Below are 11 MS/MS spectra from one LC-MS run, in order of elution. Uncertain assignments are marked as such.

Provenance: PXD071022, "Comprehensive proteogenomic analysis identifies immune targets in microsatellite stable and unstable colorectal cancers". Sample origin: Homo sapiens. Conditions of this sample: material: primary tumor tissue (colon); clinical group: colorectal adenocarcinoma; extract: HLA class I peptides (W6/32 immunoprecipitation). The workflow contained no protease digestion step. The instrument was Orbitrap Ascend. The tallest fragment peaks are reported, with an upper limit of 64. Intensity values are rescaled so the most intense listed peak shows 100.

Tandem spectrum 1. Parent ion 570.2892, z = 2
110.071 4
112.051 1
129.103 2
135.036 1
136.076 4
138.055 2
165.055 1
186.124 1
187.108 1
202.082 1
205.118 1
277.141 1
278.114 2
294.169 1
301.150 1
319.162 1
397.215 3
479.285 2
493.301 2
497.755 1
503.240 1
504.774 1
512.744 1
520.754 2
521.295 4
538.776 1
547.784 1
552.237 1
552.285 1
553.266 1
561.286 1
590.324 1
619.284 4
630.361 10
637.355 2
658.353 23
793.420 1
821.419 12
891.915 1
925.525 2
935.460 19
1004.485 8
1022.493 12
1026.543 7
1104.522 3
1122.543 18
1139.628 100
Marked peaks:
205.118,y2 +SV
319.162,y3 +N
619.284,y5 +HY
294.169,b2 +HR
521.295,b4 +NI
658.353,b5 +H
821.419,b6 +Y
935.460,b7 +N
1022.493,b8 +S
187.108,y2-H2O
301.150,y3-H2O
277.141,b2-NH3
1004.485,b8-H2O
503.240,b8-NH3^2
493.301,a4
630.361,a5
793.420,a6
561.286,precursor-H2O^2
110.071,imm. H
136.076,imm. Y
Possible identities:
  HRNIHYNSV | high, 99%
Molecular formula: C49H74N18O14
Mass error: +0.6 ppm
Explained intensity: 41%
Bond coverage: 6 of 8

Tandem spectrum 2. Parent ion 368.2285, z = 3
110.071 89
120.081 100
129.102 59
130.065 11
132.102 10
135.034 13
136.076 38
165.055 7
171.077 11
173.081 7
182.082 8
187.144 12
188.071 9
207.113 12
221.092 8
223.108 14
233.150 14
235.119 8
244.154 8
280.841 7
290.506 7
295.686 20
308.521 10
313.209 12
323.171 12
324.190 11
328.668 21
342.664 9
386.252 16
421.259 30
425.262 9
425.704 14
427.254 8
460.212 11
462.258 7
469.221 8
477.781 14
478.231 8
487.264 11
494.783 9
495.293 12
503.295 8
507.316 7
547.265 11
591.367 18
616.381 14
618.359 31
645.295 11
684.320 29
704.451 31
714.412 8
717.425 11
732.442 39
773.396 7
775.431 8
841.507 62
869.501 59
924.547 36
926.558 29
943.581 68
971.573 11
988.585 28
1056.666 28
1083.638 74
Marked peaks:
132.102,y1 +L
233.150,y2 +T
503.295,y4 +RN
616.381,y5 +L
717.425,y6 +T
386.252,b3 +RTK
244.154,b4^2 +T
971.573,b8
427.254,b7-NH3^2
477.781,b8-NH3^2
943.581,a8
Possible identities:
  RTKTLRNTL | fairly high, 90%
Molecular formula: C46H87N17O14
Mass error: +1.7 ppm
Explained intensity: 14%
Bond coverage: 5 of 8

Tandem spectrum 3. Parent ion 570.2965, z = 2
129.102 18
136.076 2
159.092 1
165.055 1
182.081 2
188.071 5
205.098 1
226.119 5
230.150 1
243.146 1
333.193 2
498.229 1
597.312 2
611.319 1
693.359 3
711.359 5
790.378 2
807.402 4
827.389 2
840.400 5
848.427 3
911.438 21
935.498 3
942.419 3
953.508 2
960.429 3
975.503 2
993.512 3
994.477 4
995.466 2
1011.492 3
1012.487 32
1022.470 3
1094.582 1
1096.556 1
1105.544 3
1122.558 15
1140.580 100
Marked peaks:
205.098,y1 +W
333.193,y2 +K
848.427,y7
1011.492,y8 +Y
693.359,b6
807.402,b7 +N
935.498,b8 +K
790.378,b7-NH3
136.076,imm. Y
159.092,imm. W
Possible identities:
  KYNSSINKW | fairly high, 90%
Molecular formula: C52H78N14O15
Mass error: +1.2 ppm
Explained intensity: 9%
Bond coverage: 5 of 8
Further peaks fit a co-eluting peptide: KTAENFRQF (2+), giving b2 230.150, y4 597.312, y5 711.359, y6 840.400, y7 911.438, b8 975.503, y8 1012.487

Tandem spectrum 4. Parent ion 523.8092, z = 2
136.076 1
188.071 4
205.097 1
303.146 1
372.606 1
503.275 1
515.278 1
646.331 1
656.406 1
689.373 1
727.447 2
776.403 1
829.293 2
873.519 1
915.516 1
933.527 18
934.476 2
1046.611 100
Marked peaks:
656.406,y6
727.447,y7 +A
646.331,b6
915.516,b8 +LR
303.146,b2-NH3
1046.611,precursor
136.076,imm. Y
Possible identities:
  YRAPSALRL | fairly high, 90%
Molecular formula: C47H79N15O12
Mass error: +0.6 ppm
Explained intensity: 76%
Bond coverage: 4 of 8

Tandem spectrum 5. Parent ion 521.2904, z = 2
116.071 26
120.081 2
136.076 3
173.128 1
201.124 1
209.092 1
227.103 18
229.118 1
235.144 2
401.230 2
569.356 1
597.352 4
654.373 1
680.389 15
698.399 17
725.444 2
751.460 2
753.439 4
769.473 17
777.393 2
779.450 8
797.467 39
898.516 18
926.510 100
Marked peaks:
116.071,y1 +P
401.230,b3 +FPR
597.352,b5 +PV
698.399,b6 +T
797.467,b7 +V
926.510,b8 +E
227.103,y2-H2O
680.389,b6-H2O
779.450,b7-H2O
569.356,a5
769.473,a7
898.516,a8
173.128,internal VT-CO
201.124,internal VT
229.118,internal VE
120.081,imm. F
Possible identities:
  FPRPVTVEP | high, 99%
Molecular formula: C49H76N12O13
Mass error: +0.7 ppm
Explained intensity: 94%
Bond coverage: 5 of 8

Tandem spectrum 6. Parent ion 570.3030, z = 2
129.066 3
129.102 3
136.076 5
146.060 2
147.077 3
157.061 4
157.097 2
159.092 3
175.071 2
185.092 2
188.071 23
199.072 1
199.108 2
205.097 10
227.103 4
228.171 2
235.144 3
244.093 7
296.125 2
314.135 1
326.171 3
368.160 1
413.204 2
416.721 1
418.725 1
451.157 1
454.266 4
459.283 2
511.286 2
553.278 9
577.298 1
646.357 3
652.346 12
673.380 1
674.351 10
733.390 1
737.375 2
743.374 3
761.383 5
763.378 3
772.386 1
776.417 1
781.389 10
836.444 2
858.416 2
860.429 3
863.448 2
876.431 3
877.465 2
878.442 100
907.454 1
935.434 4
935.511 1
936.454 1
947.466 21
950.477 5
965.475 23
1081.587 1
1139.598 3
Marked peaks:
205.097,y1 +W
776.417,y6
877.465,y7 +T
737.375,b6
836.444,b7 +V
418.725,b7^2
935.511,b8 +V
235.144,a2
1139.598,precursor
136.076,imm. Y
159.092,imm. W
Possible identities:
  VYTVHHVVW | fairly high, 90%
Molecular formula: C56H78N14O12
Mass error: -0.8 ppm
Explained intensity: 10%
Bond coverage: 5 of 8

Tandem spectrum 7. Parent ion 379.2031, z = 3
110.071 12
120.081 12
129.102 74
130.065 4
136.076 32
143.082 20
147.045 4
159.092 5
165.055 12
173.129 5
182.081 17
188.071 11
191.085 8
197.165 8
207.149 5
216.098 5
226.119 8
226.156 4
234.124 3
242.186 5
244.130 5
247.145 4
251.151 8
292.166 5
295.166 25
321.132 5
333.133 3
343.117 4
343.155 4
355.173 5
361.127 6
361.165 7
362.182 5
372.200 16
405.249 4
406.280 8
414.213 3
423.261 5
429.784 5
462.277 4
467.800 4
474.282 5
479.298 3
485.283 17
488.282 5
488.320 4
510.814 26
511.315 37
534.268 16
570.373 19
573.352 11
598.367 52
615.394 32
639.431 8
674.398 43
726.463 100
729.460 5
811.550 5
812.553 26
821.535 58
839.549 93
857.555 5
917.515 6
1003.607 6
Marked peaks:
474.282,y3 +RLW
573.352,y4 +V
674.398,y5 +T
917.515,y7 +DK
191.085,a2
159.092,imm. W
Possible identities:
  SMDKTVRLW | fairly high, 90%
Molecular formula: C50H82N14O14S
Mass error: +1.7 ppm
Explained intensity: 8%
Bond coverage: 4 of 8
Further peaks fit a co-eluting peptide: ISQRLLKLY (3+), giving y1 182.081, y2 295.166, y3 423.261, b4 485.283, b5 598.367, b7 839.549

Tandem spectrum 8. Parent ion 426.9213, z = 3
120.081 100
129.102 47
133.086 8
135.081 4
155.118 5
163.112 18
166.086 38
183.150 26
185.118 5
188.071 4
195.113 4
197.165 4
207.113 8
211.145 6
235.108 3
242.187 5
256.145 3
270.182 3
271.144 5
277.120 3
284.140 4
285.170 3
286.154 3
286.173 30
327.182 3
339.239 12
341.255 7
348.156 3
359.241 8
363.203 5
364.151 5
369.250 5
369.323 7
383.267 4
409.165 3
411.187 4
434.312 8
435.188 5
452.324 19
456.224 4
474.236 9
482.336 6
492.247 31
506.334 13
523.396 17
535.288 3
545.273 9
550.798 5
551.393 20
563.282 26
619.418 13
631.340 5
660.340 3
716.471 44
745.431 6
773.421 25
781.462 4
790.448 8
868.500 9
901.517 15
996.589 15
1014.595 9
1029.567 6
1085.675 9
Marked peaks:
166.086,y1 +F
506.334,y4 +KLV
619.418,y5 +I
716.471,y6 +P
363.203,b3 +KSF
492.247,b4 +E
563.282,b5 +A
660.340,b6 +P
773.421,b7 +I
901.517,b8 +K
1014.595,b9 +L
474.236,b4-H2O
545.273,b5-H2O
996.589,b9-H2O
535.288,a5
183.150,internal PI-CO
207.113,internal SF-CO
211.145,internal PI
235.108,internal SF
242.187,internal IK
277.120,internal FE
339.239,internal PIK
341.255,internal KLV
348.156,internal FEA
364.151,internal SFE
435.188,internal SFEA
452.324,internal PIKL
551.393,internal PIKLV
120.081,imm. F
Possible identities:
  KSFEAPIKLVF | high, 99%
Molecular formula: C63H99N13O15
Mass error: +2.9 ppm
Explained intensity: 64%
Bond coverage: 8 of 10

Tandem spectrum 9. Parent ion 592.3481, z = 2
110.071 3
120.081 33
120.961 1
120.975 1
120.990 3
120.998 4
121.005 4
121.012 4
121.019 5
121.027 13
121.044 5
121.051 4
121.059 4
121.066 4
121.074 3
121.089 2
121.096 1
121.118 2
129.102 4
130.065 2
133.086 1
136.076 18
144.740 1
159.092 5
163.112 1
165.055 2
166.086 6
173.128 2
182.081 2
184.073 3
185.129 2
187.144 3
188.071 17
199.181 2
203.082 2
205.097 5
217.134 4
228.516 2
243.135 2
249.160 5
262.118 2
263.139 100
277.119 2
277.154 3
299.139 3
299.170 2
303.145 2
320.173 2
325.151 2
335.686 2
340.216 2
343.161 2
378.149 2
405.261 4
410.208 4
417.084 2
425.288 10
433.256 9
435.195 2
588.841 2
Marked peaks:
166.086,y1 +F
263.139,b2 +VY
249.160,internal YL-CO
277.154,internal YL
320.173,internal YR
433.256,internal IYR
120.081,imm. F
136.076,imm. Y
Possible identities:
  VYLIYRLPF | low, 55%

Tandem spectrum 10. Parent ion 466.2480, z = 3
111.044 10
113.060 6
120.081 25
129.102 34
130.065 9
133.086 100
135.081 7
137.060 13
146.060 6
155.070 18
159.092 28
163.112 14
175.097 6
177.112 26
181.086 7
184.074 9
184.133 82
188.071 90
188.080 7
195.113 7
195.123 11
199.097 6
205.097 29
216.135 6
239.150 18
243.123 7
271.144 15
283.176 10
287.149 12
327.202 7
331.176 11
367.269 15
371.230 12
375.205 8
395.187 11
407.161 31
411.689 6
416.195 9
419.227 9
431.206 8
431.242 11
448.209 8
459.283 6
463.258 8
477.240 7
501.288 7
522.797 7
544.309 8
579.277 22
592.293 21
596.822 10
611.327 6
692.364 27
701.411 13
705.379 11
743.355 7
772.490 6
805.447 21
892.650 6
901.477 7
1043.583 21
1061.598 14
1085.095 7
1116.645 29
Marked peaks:
205.097,y1 +W
592.293,y4 +KQM
705.379,y5 +I
216.135,b2 +KS
579.277,b5 +YAE
692.364,b6 +L
805.447,b7 +I
1061.598,b9 +KQ
596.822,b10^2 +M
1043.583,b9-H2O
522.797,b9-NH3^2
501.288,internal IKQM
159.092,imm. W
Possible identities:
  KSYAELIKQMW | high, 99%
Molecular formula: C65H101N15O17S
Mass error: +0.1 ppm
Explained intensity: 22%
Bond coverage: 6 of 10

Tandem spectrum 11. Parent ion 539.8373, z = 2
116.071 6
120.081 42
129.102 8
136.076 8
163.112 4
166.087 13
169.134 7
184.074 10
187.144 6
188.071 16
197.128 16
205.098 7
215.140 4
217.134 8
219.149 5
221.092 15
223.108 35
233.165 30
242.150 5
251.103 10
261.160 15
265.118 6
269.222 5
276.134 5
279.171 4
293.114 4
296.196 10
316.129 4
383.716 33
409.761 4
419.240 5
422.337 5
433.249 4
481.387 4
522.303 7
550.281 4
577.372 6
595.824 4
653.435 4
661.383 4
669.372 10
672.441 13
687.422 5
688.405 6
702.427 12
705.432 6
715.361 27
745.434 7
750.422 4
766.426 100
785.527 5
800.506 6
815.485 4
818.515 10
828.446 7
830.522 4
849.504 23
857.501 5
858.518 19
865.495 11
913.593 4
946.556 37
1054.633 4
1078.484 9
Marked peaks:
166.087,y1 +F
279.171,y2 +L
577.372,y5 +GKL
705.432,y6 +Q
818.515,y7 +I
409.761,y7^2
261.160,b2 +LF
687.422,b6
800.506,b7 +L
913.593,b8 +L
688.405,y6-NH3
233.165,a2
120.081,imm. F
Possible identities:
  LFIQGKLLF | high, 99%
Molecular formula: C55H87N11O11
Mass error: +1.3 ppm
Explained intensity: 21%
Bond coverage: 6 of 8